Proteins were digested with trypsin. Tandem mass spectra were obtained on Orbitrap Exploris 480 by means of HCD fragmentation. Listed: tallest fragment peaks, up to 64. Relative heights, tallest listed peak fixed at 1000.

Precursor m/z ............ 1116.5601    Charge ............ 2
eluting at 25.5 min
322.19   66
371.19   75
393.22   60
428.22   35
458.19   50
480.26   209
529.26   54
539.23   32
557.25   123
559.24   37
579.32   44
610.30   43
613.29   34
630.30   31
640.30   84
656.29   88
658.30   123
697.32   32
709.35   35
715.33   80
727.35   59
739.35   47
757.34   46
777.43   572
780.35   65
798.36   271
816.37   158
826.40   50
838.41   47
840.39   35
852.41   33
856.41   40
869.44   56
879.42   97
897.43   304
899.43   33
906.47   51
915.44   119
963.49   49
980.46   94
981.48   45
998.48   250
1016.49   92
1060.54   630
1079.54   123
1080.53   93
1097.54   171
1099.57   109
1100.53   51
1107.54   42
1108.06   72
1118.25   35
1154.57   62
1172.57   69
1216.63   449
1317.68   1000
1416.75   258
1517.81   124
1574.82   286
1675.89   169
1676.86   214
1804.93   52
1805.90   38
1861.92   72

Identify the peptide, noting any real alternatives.
AAVEGETGTVTVGPGEPTVSAFR
Confidence: confident, 99%
Not ruled out: none

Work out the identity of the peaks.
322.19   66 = y2
371.19   75 = b4
393.22   60 = y3
428.22   35 = b5
458.19   50 = n/a
480.26   209 = y4
529.26   54 = a6
539.23   32 = n/a
557.25   123 = b6
559.24   37 = n/a
579.32   44 = y5
610.30   43 = n/a
613.29   34 = n/a
630.30   31 = n/a
640.30   84 = b7-18
656.29   88 = n/a
658.30   123 = b7
697.32   32 = b8-18
709.35   35 = n/a
715.33   80 = b8
727.35   59 = n/a
739.35   47 = n/a
757.34   46 = n/a
777.43   572 = y7
780.35   65 = n/a
798.36   271 = b9-18
816.37   158 = b9
826.40   50 = n/a
838.41   47 = n/a
840.39   35 = n/a
852.41   33 = n/a
856.41   40 = n/a
869.44   56 = n/a
879.42   97 = n/a
897.43   304 = b10-18
899.43   33 = n/a
906.47   51 = y8
915.44   119 = b10
963.49   49 = y9
980.46   94 = n/a
981.48   45 = n/a
998.48   250 = b11-18
1016.49   92 = b11
1060.54   630 = y10
1079.54   123 = n/a
1080.53   93 = n/a
1097.54   171 = b12-18
1099.57   109 = n/a
1100.53   51 = y11-17
1107.54   42 = precursor-18^2+
1108.06   72 = precursor-17^2+
1118.25   35 = n/a
1154.57   62 = b13-18
1172.57   69 = b13
1216.63   449 = y12
1317.68   1000 = y13
1416.75   258 = y14
1517.81   124 = y15
1574.82   286 = y16
1675.89   169 = y17
1676.86   214 = n/a
1804.93   52 = y18
1805.90   38 = n/a
1861.92   72 = y19